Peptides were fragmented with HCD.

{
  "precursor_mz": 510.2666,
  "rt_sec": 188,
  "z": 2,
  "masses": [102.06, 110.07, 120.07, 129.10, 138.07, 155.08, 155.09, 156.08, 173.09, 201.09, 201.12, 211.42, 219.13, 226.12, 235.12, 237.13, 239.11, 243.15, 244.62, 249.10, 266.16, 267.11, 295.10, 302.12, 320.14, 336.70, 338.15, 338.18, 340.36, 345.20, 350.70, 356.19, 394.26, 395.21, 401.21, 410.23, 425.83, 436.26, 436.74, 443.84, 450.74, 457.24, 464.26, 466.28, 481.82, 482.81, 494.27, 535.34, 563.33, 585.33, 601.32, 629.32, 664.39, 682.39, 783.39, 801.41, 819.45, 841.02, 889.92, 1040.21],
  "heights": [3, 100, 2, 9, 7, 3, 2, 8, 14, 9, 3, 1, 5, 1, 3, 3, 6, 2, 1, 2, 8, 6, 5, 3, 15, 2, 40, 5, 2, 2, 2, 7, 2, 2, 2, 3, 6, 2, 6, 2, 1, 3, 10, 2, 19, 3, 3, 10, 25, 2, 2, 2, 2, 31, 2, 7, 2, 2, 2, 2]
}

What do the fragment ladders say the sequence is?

Precursor neutral mass is 1018.519 Da (m/z 510.2666, charge state 2+).

Starting from water plus a proton (19.018), the y series reads from the C-terminus:
y1 120.07: +101.05 = T
y2 219.13: +99.06 = V
y3 356.19: +137.06 = H
y4 457.24: +101.05 = T
y5 585.33: +128.09 = K
y6 682.39: +97.06 = P
y7 819.45: +137.06 = H
What remains between the final y ion and the whole peptide (MH+)? 200.08 = a gap consistent with A + E

From a start of one proton (1.007), the b ions read from the N-terminal end:
b2 201.09: +200.08 = a gap consistent with A + E
b3 338.15: +137.06 = H
b? 801.41: +463.26 = an unread stretch
Gap between the last b ion and the whole peptide (MH+, less water): 200.11 = a gap consistent with L/I + S, or T + V

Together the steps give (200.08 Da)HPKTHVT, with each open stretch written as its mass.

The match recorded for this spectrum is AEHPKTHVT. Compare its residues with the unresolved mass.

- AE: calculated 200.080, observed 200.08
Calculated mass 1018.520 Da; observed 1018.519 Da.

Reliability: 99%
Peak identities: y1-18 (102.06) | H immonium (110.07) | y1 (120.07) | a2 (173.09) | b2 (201.09) | y2-18 (201.12) | y2 (219.13) | int. HP (235.12) | int. HV (237.13) | int. TH (239.11) | int. EH-18 (249.10) | int. EH (267.11) | b3-18 (320.14) | b3 (338.15) | y3-18 (338.18) | y3 (356.19) | b7^2+ (401.21) | y7^2+ (410.23) | b8^2+ (450.74) | y4 (457.24) | int. HPKT (464.26) | int. KTHV (466.28) | int. PKTHV (563.33) | y5 (585.33) | y6 (682.39) | b7-18 (783.39) | b7 (801.41) | y7 (819.45)